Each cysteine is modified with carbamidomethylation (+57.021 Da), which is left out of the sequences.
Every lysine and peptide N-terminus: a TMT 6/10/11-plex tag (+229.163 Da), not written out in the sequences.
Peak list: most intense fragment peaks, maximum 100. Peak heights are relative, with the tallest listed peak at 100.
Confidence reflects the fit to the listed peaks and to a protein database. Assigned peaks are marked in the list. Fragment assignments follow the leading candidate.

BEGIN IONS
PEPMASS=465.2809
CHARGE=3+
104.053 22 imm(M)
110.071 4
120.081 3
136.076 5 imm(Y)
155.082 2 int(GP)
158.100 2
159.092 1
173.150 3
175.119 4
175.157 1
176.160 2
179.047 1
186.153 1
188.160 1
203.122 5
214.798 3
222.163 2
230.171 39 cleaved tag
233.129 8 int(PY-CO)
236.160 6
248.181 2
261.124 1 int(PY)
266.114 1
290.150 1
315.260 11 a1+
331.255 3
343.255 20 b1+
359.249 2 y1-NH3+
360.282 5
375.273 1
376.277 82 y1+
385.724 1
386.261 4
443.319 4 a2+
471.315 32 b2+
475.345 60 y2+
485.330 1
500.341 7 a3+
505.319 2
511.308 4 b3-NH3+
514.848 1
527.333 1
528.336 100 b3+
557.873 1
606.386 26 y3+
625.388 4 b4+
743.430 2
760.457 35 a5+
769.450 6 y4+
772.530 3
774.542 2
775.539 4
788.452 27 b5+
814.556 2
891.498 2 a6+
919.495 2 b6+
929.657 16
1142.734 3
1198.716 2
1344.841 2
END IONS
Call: LQGPYMVK
Estimated confidence: very strong, 99%
Mods: only the fixed ones
Formula: C59[13C]8H110N12[15N]2O15S
Theoretical neutral mass: 1392.8205 Da
Cleavages seen: 7 of 7
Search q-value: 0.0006
Protein: Elongator complex protein 3 (ELP3, Q9H9T3)

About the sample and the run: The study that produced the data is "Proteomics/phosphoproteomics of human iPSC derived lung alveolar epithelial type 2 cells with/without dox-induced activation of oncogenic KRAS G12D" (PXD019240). In terms of species, the sample is from Homo sapiens. enzyme=trypsin. The spectra were recorded on Q Exactive HF-X. These are deconvoluted peaks, so an ion of higher charge, the precursor included, can appear at its 1+ m/z.